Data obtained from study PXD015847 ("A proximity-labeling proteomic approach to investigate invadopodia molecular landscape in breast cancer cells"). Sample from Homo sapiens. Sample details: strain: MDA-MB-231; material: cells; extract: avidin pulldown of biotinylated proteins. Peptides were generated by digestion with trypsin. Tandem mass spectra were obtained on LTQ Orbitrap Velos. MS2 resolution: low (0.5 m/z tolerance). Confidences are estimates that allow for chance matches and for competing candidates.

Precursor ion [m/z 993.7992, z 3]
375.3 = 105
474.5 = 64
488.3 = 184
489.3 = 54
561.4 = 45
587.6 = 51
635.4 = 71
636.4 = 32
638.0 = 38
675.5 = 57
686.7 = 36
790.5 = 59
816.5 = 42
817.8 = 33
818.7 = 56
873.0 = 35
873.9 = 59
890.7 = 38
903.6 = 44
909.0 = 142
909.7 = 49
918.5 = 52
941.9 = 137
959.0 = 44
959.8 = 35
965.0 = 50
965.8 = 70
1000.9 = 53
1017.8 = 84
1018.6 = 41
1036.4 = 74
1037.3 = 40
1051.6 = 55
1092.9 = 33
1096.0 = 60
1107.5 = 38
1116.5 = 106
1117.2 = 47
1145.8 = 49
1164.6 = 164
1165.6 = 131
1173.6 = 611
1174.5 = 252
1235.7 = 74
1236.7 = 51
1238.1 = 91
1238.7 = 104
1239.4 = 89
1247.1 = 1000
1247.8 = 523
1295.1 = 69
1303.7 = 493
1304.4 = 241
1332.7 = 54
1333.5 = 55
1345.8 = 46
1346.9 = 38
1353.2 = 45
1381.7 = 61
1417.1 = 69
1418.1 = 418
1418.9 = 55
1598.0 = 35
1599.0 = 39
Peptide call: [+27.9949]-SC[+57.0215]VLFNC[+57.0215]AALASQIAAEQNLDNDEGLK
Match confidence: high, 85%
Runners-up: none
Mass error: +0.3 ppm
Share of listed intensity explained: 26%
Protein: Programmed cell death 6-interacting protein (PDCD6IP, Q8WUM4)
Residues: 121-147
Organism: Homo sapiens
Measured neutral mass: 2978.376 Da
Ions assigned:
* 561.4 = y5
* 675.5 = y6
* 790.5 = y7
* 903.6 = y8
* 1017.8 = y9
* 1145.8 = y10
* 638.0 = y11++
* 1345.8 = y12
* 873.0 = y16++
* 965.0 = y18++
* 1000.9 = y19++
* 1036.4 = y20++
* 1116.5 = y21++
* 375.3 = b3
* 488.3 = b4
* 635.4 = b5
* 1051.6 = b9
* 1164.6 = b10
* 1235.7 = b11
* 1238.1 = y23-H2O++ or y23-NH3++
* 489.3 = b4 M+1
* 636.4 = b5 M+1
* 1018.6 = y9 M+1
* 1165.6 = b10 M+1
* 1236.7 = b11 M+1
* 1346.9 = y12 M+1